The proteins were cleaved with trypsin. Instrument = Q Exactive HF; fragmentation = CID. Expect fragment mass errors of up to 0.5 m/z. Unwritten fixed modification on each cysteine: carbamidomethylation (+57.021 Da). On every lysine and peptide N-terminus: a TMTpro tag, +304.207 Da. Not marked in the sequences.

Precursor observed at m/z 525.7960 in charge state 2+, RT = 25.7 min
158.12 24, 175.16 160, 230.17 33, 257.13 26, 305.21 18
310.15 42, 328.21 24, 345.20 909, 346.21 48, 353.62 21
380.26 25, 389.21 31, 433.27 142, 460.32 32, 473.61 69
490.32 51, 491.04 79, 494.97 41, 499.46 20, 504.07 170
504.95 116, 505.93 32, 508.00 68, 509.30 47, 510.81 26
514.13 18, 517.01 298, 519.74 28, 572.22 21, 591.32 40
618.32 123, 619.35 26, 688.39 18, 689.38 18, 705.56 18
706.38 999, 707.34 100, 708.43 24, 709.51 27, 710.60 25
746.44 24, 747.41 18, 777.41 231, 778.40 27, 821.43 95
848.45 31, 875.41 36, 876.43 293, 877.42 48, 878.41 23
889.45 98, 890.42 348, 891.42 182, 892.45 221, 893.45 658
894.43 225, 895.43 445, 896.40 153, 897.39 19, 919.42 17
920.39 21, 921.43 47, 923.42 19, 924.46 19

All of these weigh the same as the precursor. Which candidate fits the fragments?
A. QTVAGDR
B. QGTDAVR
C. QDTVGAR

QGTDAVR, candidate B. Matched b and y ions per candidate: 6 for A, 12 for B and 5 for C.

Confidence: 0.98
Fragment annotation:
175.16 y1
345.20 y3
460.32 y4
618.32 y6
433.27 b1
490.32 b2
591.32 b3
706.38 b4
777.41 b5
876.43 b6
158.12 y1-NH3
257.13 y2-NH3
328.21 y3-NH3
688.39 b4-H2O
689.38 b4-NH3
848.45 a6
517.01 precursor-H2O++
619.35 y6 13C
707.34 b4 13C
778.40 b5 13C
877.42 b6 13C